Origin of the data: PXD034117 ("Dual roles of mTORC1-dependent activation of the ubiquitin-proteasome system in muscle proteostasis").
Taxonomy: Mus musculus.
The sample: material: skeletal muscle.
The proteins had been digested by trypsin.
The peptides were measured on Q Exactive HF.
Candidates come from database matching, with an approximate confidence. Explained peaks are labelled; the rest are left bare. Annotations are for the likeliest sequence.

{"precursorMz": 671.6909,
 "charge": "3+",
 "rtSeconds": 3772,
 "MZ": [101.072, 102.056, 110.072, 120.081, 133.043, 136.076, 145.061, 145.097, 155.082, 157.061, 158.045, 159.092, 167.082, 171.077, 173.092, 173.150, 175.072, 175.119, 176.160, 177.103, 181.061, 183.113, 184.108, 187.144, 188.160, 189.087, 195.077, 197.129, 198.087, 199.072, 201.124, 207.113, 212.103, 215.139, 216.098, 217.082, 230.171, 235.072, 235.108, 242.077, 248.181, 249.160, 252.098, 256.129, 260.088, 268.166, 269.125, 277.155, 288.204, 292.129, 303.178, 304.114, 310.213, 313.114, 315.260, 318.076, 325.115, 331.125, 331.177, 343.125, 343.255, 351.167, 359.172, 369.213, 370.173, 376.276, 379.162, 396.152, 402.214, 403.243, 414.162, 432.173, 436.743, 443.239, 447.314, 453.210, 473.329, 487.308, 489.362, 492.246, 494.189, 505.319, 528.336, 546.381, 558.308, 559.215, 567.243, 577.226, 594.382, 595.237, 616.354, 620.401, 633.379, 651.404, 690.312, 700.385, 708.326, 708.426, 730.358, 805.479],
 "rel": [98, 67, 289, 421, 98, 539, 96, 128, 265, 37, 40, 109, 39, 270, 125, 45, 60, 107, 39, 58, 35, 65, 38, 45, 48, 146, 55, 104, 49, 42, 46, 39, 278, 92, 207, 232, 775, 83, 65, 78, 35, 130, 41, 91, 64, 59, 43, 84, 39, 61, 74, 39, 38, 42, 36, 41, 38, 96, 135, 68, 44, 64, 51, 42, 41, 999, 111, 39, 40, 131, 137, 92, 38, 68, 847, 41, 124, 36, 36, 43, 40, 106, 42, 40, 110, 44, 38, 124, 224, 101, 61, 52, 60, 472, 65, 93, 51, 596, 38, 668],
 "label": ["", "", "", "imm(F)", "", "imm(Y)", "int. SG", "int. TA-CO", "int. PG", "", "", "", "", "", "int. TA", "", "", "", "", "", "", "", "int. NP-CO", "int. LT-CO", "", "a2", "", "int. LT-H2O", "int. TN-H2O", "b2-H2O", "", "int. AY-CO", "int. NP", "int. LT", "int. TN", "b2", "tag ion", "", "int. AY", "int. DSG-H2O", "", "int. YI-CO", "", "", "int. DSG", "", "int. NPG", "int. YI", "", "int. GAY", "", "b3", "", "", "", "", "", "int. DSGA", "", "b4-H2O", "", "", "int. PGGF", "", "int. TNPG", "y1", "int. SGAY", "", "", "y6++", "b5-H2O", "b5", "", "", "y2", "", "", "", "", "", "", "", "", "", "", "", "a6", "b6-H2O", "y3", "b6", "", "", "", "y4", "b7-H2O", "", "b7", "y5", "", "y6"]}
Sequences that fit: {"TDSGAYILTATNPGGFAK(tmt)": 0.99}
Modifications: a TMT 6/10/11-plex tag on K18 | Monoisotopic mass: 2012.0418 Da | Share of listed intensity explained: 71% | Bonds covered: 11 of 17 | From protein: Titin (Ttn, A2ASS6) | Taxon: Mus musculus